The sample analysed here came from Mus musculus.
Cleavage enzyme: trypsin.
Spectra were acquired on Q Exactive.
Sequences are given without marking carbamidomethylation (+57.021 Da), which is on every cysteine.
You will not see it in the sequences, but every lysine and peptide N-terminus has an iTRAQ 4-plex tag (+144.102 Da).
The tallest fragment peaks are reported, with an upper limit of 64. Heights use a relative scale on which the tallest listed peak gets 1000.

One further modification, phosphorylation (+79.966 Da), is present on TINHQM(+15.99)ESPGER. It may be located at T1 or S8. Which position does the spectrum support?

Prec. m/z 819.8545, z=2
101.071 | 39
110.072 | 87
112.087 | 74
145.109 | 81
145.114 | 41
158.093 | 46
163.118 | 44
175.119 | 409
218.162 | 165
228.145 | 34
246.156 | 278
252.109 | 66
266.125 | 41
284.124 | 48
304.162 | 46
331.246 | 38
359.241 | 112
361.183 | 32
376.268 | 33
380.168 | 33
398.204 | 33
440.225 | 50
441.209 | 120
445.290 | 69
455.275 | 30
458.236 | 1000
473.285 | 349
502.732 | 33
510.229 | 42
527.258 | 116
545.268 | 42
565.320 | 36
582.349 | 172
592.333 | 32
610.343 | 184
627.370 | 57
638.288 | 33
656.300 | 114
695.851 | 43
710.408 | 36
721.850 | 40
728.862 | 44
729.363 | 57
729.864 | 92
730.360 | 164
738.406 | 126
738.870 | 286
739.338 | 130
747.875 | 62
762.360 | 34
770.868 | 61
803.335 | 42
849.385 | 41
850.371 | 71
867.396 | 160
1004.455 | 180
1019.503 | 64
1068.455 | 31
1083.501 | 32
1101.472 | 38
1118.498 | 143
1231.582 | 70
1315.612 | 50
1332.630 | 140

Looking at b1 at 246.156, b3 at 473.285 and b4 at 610.343, the match is with S8, not with T1. Localized to S8: TINHQM(+15.99)ES(+79.97)PGER.

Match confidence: 0.99
Fragment assignments:
175.12 y1
304.16 y2
361.18 y3
458.24 y4
246.16 b1
359.24 b2
473.29 b3
610.34 b4
738.41 b5
158.09 y1-NH3
440.23 y4-H2O
441.21 y4-NH3
527.26 y5-H3PO4
656.30 y6-H3PO4
803.34 y7-H3PO4
1068.46 y9-H3PO4
455.28 b3-H2O
592.33 b4-H2O
1083.50 b8-H3PO4
218.16 a1
331.25 a2
445.29 a3
582.35 a4
710.41 a5
770.87 p-H3PO4(2+)
252.11 internal NH
266.13 internal HQ
284.12 internal PGE
380.17 internal NHQ
101.07 immonium Q
110.07 immonium H
112.09 immonium R-NH3
145.11 intact tag